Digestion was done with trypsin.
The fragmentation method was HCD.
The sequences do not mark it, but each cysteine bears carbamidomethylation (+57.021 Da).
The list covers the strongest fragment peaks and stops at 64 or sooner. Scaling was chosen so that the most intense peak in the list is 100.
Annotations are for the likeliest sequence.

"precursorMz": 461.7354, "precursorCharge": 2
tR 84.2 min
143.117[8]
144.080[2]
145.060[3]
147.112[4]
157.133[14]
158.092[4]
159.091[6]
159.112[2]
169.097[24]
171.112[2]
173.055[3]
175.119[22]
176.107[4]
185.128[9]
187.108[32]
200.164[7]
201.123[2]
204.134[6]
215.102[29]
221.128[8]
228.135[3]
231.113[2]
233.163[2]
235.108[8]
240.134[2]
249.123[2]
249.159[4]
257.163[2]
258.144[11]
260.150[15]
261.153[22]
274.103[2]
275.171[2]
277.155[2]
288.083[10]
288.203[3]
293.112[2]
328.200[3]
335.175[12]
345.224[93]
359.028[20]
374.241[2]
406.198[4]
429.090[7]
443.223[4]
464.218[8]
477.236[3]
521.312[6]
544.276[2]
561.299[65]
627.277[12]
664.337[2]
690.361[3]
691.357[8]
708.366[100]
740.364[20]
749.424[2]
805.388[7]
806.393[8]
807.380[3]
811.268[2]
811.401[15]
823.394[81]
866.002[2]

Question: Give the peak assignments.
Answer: int GI-CO (143.117) | int DG-CO (145.060) | y1-NH3 (158.092) | int GI (171.112) | int DG (173.055) | y1 (175.119) | a2 (187.108) | b2 (215.102) | int FT-CO (221.128) | int FT-H2O (231.113) | int FT (249.123) | int TDG (274.103) | y2 (288.203) | y3-NH3 (328.200) | y3 (345.224) | y4-NH3 (443.223) | y5-NH3 (544.276) | y5 (561.299) | y6-H2O (690.361) | y6 (708.366) | y7-H2O (805.388) | y7 (823.394)

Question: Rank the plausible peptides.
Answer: VDFTDGIR
Certainty: almost certain, 99%

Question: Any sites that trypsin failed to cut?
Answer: The peptide contains none.

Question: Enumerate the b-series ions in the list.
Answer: b2.

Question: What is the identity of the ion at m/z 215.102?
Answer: Ion: b2. m/z: 215.102. Corresponds to the first 2 residues (VD), charge 1+.

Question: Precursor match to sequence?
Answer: Error +0.7 ppm vs. calculated m/z 461.7351.